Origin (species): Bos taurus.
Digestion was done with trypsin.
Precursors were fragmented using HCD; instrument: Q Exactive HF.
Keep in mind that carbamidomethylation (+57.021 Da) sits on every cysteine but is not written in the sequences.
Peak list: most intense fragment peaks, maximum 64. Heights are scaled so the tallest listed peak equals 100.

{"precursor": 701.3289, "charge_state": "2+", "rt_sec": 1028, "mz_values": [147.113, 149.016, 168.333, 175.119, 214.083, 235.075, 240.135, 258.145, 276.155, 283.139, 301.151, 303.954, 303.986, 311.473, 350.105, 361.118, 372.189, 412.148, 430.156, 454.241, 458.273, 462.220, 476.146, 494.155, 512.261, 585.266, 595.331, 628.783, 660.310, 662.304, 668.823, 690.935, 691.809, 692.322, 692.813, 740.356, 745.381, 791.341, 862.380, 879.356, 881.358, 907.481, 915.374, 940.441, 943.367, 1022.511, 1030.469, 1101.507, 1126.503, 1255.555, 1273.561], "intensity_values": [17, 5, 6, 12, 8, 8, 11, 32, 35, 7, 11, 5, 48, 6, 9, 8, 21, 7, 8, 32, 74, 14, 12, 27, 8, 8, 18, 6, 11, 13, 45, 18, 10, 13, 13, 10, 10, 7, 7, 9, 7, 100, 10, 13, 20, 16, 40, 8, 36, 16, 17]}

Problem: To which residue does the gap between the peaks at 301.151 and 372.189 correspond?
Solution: That is a gap of 71.038, so it matches alanine (A) (residue mass 71.037).

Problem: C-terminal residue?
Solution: Lysine (K).

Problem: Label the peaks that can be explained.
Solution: 147.113 is y1, 276.155 is y2, 462.220 is y4, 662.304 is y6, 791.341 is y7, 862.380 is y8, 1030.469 is y10, 1101.507 is y11, 1273.561 is y13, 301.151 is b3, 372.189 is b4, 740.356 is b8, 940.441 is b10, 1126.503 is b12, 1255.555 is b13, 258.145 is y2-H2O, 283.139 is b3-H2O, 692.322 is precursor-H2O(2+), 692.813 is precursor-NH3(2+), 240.135 is APA internal

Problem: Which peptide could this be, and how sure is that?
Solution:
- KGDAPAAEAEAN[+0.9840]EK (99%)